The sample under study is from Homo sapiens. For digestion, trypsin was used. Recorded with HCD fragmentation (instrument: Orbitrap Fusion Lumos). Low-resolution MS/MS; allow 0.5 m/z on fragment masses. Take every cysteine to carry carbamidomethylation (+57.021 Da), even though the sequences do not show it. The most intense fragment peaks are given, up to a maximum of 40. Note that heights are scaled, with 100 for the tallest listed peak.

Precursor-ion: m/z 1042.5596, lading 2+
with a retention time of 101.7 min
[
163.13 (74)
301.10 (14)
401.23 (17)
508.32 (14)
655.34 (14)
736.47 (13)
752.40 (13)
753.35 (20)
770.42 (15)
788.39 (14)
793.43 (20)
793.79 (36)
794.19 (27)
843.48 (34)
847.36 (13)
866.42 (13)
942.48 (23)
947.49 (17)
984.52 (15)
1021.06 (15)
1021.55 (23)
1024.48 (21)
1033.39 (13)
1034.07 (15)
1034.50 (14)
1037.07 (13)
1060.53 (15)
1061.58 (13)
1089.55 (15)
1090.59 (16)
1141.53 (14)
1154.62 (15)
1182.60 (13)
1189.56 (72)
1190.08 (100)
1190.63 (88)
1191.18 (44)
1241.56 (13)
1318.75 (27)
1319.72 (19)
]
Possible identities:
* [Carbamyl]-EQIKLDEGWVPLEIMIK [0.35]
Neutral mass: 2083.105 Da
Interpreted peaks:
[
163.13 (74) [unassigned]
301.10 (14) [b2]
401.23 (17) [unassigned]
508.32 (14) [unassigned]
655.34 (14) [b5]
736.47 (13) [unassigned]
752.40 (13) [b6-H2O]
753.35 (20) [b6-NH3]
770.42 (15) [b6]
788.39 (14) [unassigned]
793.43 (20) [unassigned]
793.79 (36) [unassigned]
794.19 (27) [unassigned]
843.48 (34) [y7]
847.36 (13) [unassigned]
866.42 (13) [unassigned]
942.48 (23) [y8]
947.49 (17) [unassigned]
984.52 (15) [unassigned]
1021.06 (15) [unassigned]
1021.55 (23) [unassigned]
1024.48 (21) [unassigned]
1033.39 (13) [precursor-H2O^2]
1034.07 (15) [unassigned]
1034.50 (14) [unassigned]
1037.07 (13) [unassigned]
1060.53 (15) [unassigned]
1061.58 (13) [unassigned]
1089.55 (15) [unassigned]
1090.59 (16) [unassigned]
1141.53 (14) [unassigned]
1154.62 (15) [unassigned]
1182.60 (13) [unassigned]
1189.56 (72) [unassigned]
1190.08 (100) [unassigned]
1190.63 (88) [unassigned]
1191.18 (44) [unassigned]
1241.56 (13) [b10]
1318.75 (27) [unassigned]
1319.72 (19) [unassigned]
]